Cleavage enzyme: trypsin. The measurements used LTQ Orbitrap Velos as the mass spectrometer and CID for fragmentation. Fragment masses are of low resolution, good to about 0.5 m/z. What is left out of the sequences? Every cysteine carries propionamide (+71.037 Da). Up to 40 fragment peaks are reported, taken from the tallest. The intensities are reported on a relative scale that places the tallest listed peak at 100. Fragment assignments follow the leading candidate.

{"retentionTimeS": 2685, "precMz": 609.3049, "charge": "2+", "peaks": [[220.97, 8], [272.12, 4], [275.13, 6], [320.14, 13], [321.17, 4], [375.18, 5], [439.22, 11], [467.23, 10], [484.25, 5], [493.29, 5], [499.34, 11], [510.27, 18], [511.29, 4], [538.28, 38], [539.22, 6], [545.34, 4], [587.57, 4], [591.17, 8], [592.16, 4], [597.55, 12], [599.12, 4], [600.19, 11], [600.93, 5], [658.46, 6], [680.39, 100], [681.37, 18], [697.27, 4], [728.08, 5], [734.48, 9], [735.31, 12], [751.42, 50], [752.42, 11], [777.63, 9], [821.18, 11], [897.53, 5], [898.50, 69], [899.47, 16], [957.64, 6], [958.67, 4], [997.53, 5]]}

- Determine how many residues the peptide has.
  10 residues.

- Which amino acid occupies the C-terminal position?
  Lysine (K).

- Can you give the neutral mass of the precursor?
  1216.595 Da, from (m/z − 1.00728) × 2.

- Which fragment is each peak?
  y2 +CK 321.17; y3 +Y 484.25; y5 +PV 680.39; y6 +A 751.42; y7 +F 898.50; y8 +V 997.53; y8(2+) 499.34; b2 +YG 220.97; b3 +V 320.14; b4 +F 467.23; b5 +A 538.28; b7 +PV 734.48; b8 +Y 897.53; a4 439.22; a5 510.27; precursor-H2O(2+) 600.19; b5 isotope 539.22; y5 isotope 681.37; y6 isotope 752.42; y7 isotope 899.47

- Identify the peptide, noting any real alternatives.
  YGVFAPVYCK
Probability correct: 99%

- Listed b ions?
  b2, b3, b4, b5, b7 and b8.

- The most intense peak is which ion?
  That's y5 at m/z 680.39, in other words the last 5 residues (PVYCK), charge 1+.

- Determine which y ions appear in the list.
  y2, y3, y5, y6, y7 and y8.